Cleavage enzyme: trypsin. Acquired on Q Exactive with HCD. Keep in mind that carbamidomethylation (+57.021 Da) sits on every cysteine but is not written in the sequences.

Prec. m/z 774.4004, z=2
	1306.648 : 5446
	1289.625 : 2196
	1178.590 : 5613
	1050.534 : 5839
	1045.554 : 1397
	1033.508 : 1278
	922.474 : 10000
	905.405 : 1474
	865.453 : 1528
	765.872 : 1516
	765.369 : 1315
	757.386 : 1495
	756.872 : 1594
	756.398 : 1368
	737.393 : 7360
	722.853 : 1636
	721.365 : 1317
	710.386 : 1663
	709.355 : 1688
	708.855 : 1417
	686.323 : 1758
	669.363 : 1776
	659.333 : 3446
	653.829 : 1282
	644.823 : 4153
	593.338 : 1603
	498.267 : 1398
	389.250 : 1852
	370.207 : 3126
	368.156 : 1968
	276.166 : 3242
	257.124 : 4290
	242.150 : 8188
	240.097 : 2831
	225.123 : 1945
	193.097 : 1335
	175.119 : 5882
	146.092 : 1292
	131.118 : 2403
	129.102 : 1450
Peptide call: IQQQQGQGSGFITR (near certain, 99%)
Molecular formula: C65H106N22O22; Theoretical neutral mass: 1546.7852 Da; Precursor error: +0.7 ppm; Matched intensity: 71%; Bond coverage: 10 of 13; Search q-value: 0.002; Peptide ends: one end was not made by the enzyme; Residues the ladder does not order: I1-Q2, G8-S9, G10-F11
Interpreted peaks:
	1306.648 : 5446 (y12)
	1289.625 : 2196 (y12-NH3)
	1178.590 : 5613 (y11)
	1050.534 : 5839 (y10)
	1045.554 : 1397 (n/a)
	1033.508 : 1278 (y10-NH3)
	922.474 : 10000 (y9)
	905.405 : 1474 (n/a)
	865.453 : 1528 (y8)
	765.872 : 1516 (n/a)
	765.369 : 1315 (n/a)
	757.386 : 1495 (n/a)
	756.872 : 1594 (n/a)
	756.398 : 1368 (n/a)
	737.393 : 7360 (y7)
	722.853 : 1636 (n/a)
	721.365 : 1317 (n/a)
	710.386 : 1663 (n/a)
	709.355 : 1688 (y13-H2O++ isotope)
	708.855 : 1417 (y13-H2O++)
	686.323 : 1758 (n/a)
	669.363 : 1776 (n/a)
	659.333 : 3446 (n/a)
	653.829 : 1282 (y12++)
	644.823 : 4153 (y12-H2O++)
	593.338 : 1603 (y5)
	498.267 : 1398 (b4)
	389.250 : 1852 (y3)
	370.207 : 3126 (b3)
	368.156 : 1968 (n/a)
	276.166 : 3242 (y2)
	257.124 : 4290 (internal QQ)
	242.150 : 8188 (b2)
	240.097 : 2831 (n/a)
	225.123 : 1945 (b2-NH3)
	193.097 : 1335 (n/a)
	175.119 : 5882 (y1)
	146.092 : 1292 (n/a)
	131.118 : 2403 (n/a)
	129.102 : 1450 (n/a)